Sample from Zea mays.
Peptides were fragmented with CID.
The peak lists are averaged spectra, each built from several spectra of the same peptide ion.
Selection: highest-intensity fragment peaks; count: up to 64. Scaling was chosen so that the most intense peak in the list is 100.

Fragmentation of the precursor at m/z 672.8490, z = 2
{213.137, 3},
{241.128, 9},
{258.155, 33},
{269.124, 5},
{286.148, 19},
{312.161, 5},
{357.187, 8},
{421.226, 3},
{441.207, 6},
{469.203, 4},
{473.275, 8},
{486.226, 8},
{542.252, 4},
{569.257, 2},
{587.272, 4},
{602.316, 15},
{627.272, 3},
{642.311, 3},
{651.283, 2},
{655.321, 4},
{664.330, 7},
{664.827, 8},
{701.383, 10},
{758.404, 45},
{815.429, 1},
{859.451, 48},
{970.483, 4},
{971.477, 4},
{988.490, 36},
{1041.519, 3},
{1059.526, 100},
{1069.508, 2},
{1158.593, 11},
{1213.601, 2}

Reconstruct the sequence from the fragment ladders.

The precursor m/z of 672.8490 at charge 2+ translates to a neutral mass of 1343.683 Da.

With water plus a proton (19.018) as the starting point, the y ladder from the C-terminus reads:
y? 473.275: +454.257 = an unresolved gap
y? 602.316: +129.041 = E
y? 701.383: +99.067 = V
y? 758.404: +57.021 = G
y? 859.451: +101.047 = T
y? 988.490: +129.039 = E
y? 1059.526: +71.036 = A
y? 1158.593: +99.067 = V
Step from the final y ion to the whole peptide (MH+): 186.10 = W

b series | from N-terminus | start H+ (1.007):
b2 286.148: +285.141 = possibly E + R, or V + W (order not shown)
b3 357.187: +71.039 = A
b4 486.226: +129.039 = E
b5 587.272: +101.046 = T

Partial sequence: WVAETGVE<gap 454.257>.

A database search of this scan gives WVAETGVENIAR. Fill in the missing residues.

Gap 454.257 -> NIAR (454.265)
The whole peptide comes to 1343.683 Da, against 1343.683 measured.

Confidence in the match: very high
Identified fragments:
- y10, 1059.53
- y8, 859.45
- y7, 758.40
- y9, 988.49
- a2, 258.16
- b2, 286.15
- y5, 602.32
- y11, 1158.59
- y6, 701.38
- b4, 486.23
- parent-NH3 2+ isotope, 664.83
- b3, 357.19
- y4, 473.28
- parent-NH3 2+, 664.33
- b5, 587.27
- y9-H2O isotope, 971.48
- y9-H2O, 970.48
- y10-H2O, 1041.52
- y8-H2O 2+, 421.23
- b5-H2O, 569.26